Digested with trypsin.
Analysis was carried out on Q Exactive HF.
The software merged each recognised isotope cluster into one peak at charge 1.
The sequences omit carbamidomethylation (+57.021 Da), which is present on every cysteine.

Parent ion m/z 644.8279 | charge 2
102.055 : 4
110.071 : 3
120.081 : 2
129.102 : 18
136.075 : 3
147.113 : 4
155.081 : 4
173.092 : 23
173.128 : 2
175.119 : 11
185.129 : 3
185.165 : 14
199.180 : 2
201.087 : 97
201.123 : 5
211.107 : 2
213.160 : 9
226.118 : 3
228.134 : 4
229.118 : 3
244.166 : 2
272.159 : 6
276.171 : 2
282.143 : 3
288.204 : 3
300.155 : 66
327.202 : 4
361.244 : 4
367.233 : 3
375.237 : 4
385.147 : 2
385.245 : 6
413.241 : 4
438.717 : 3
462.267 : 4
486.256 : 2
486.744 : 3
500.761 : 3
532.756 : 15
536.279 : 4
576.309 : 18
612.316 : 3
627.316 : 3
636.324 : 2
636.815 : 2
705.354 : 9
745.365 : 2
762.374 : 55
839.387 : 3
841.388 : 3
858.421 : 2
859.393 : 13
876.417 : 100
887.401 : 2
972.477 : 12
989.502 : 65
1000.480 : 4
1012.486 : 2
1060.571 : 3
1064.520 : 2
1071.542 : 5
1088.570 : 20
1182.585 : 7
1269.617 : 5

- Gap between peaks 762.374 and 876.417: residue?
  Gap of 114.043 observed, consistent with residue mass 114.043 for asparagine (N).

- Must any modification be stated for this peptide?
  No, nothing to report.

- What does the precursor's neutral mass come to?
  (m/z − 1.00728) × 2 = 1287.641 Da.

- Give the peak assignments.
  175.119	y1 +R
288.204	y2 +L
375.237	y3 +S
462.267	y4 +S
576.309	y5 +N
705.354	y6 +E
762.374	y7 +G
876.417	y8 +N
438.717	y8²⁺
989.502	y9 +L
1088.570	y10 +V
201.087	b2 +AE
300.155	b3 +V
413.241	b4 +L
859.393	y8-NH3
972.477	y9-NH3
486.744	y9-NH3²⁺
1071.542	y10-NH3
536.279	y10-NH3²⁺
282.143	b3-H2O
173.092	a2
272.159	a3
385.245	a4
173.128	internal-SL-CO
185.165	internal-VL-CO
201.123	internal-SL
211.107	internal-EV-H2O
213.160	internal-VL
228.134	internal-LN
229.118	internal-EV
327.202	internal-VLN
102.055	immonium E

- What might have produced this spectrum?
  AEVLNGENSSLR
Chance of being right: 99%

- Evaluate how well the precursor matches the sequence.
  The calculated m/z comes out at 644.8282, for an error of -0.5 ppm.

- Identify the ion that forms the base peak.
  Identity of m/z 876.417: y8 - the last 8 residues (NGENSSLR), charge 1+.

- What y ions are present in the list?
  y1, y2, y3, y4, y5, y6, y7, y8, y9 and y10.